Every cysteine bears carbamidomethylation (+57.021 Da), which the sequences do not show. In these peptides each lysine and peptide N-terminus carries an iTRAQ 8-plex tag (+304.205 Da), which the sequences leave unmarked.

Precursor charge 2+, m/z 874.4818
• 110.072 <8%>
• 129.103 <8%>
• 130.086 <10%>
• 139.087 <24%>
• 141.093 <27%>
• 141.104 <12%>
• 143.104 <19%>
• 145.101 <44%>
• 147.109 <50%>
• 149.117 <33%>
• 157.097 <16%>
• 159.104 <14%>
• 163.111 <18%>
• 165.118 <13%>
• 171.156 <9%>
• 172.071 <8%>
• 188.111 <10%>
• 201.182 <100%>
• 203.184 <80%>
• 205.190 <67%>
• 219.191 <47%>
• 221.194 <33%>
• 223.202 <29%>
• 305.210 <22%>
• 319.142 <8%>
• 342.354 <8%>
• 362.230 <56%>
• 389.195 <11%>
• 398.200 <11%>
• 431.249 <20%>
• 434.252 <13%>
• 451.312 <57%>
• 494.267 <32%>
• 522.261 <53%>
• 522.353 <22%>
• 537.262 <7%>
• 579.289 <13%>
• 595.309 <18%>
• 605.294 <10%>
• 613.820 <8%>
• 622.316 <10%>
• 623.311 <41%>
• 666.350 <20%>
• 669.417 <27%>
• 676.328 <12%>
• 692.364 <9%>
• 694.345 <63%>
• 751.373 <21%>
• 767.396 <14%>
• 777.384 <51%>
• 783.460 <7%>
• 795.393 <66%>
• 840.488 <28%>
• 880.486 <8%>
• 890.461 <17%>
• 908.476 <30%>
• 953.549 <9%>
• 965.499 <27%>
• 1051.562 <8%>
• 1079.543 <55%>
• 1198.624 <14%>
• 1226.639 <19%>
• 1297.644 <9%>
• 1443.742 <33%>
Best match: GCTATLGNFAK (0.99)
Modified residues: only the fixed ones
Chemical formula: C62[13C]14H126N20[15N]2O22S
Calculated mass: 1746.9548 Da
Error: -3.3 ppm
Bond coverage: 10 of 10
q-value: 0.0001
Observed mass: 1746.949 Da
Residues the ladder does not order: none
Peak assignments: 451.312: y(1) | 522.353: y(2) | 669.417: y(3) | 783.460: y(4) | 840.488: y(5) | 362.230: b(1) | 522.261: b(2) | 623.311: b(3) | 694.345: b(4) | 795.393: b(5) | 908.476: b(6) | 965.499: b(7) | 1079.543: b(8) | 1297.644: b(10) | 605.294: b(3)-18 | 676.328: b(4)-18 | 777.384: b(5)-18 | 890.461: b(6)-18 | 494.267: a(2) | 595.309: a(3) | 666.350: a(4) | 767.396: a(5) | 880.486: a(6) | 172.071: int(GN) | 305.210: tag ion

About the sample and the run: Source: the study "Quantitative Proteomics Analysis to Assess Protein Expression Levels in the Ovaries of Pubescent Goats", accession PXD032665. The sample was taken from Capra hircus. Conditions of this sample: strain: Anhui white goat; material: ovary; itraq mix: prepubertal and pubertal ovaries. The digest was prepared with trypsin. What were the spectra measured on? Q Exactive HF.